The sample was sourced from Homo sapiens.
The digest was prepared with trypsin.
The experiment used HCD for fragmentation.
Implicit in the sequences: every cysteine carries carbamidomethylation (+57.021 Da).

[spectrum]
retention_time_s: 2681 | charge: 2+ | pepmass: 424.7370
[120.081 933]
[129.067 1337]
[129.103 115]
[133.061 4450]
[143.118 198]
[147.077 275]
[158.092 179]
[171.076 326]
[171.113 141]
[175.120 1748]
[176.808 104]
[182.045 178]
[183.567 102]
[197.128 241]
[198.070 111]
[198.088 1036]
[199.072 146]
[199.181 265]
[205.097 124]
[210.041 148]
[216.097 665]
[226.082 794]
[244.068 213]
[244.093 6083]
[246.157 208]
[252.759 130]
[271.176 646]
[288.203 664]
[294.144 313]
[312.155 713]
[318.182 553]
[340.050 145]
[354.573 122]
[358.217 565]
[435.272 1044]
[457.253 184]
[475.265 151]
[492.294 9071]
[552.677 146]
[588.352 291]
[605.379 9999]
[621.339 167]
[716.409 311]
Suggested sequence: N[+0.9840]QLGFLR
ID confidence: more likely than not
Other contenders: NQ[+0.9840]LGFLR (less likely)
Too few site-determining ions to place the modification firmly.
Species: Homo sapiens | Observed mass: 847.459 Da
Fragment assignments (best match):
immonium F 120.081
int(LG-CO) 143.118
y1-NH3 158.092
int(LG) 171.113
y1 175.120
int(GF) 205.097
a2 216.097
b2-H2O 226.082
b2 244.093
y2-NH3 271.176
y2 288.203
int(LGF) 318.182
y3 435.272
y4-NH3 475.265
y4 492.294
y5-NH3 588.352
y5 605.379
y6-NH3 716.409